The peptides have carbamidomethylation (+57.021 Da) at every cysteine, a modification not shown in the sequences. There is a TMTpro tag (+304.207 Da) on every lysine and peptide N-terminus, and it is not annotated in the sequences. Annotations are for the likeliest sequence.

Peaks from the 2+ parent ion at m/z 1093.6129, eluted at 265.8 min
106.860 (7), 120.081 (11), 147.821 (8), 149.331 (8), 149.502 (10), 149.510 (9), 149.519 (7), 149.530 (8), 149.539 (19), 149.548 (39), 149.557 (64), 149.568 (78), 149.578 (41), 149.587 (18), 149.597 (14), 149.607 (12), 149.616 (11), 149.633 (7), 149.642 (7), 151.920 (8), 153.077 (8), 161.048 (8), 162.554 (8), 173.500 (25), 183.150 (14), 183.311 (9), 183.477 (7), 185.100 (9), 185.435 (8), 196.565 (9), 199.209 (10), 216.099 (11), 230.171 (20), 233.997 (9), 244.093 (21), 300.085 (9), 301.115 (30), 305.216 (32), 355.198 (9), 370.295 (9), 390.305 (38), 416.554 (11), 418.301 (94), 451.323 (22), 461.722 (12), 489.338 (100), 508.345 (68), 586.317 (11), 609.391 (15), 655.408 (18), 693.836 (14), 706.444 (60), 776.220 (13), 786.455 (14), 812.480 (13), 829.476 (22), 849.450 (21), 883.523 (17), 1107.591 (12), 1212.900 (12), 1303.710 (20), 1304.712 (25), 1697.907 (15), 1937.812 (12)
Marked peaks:
| m/z | ion |
|---|---|
| 120.081 | imm. F |
| 305.216 | whole tag |
| 355.198 | int(PVTG) |
| 390.305 | a1 |
| 418.301 | b1 |
| 451.323 | y1 |
| 489.338 | b2 |
| 508.345 | y2 |
| 655.408 | y3 |
| 786.455 | y4 |
| 812.480 | b5 |
| 849.450 | y13++ |
| 883.523 | b6 |
| 1107.591 | y7 |
| 1303.710 | y9 |
| 1304.712 | y9 isotope |
| 1697.907 | y13 |
Potential peptides:
* IAPPEAPVTGYMFGK - secure
PTMs: only the fixed ones
Theoretical neutral mass: 2185.2102 Da
Cleavages seen: 9 of 14
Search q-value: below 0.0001
Protein: Poly [ADP-ribose] polymerase 1 (Parp1, P11103)
Location: 878-892
Species: Mus musculus
Precursor neutral mass: 2185.211 Da
Residues the ladder does not order: P3-E5, P7-V8, T9-Y11

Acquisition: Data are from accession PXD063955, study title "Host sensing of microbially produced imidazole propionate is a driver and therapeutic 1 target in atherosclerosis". Sample organism: Mus musculus. Proteolysis: trypsin. Which instrument and fragmentation? Orbitrap Fusion and HCD.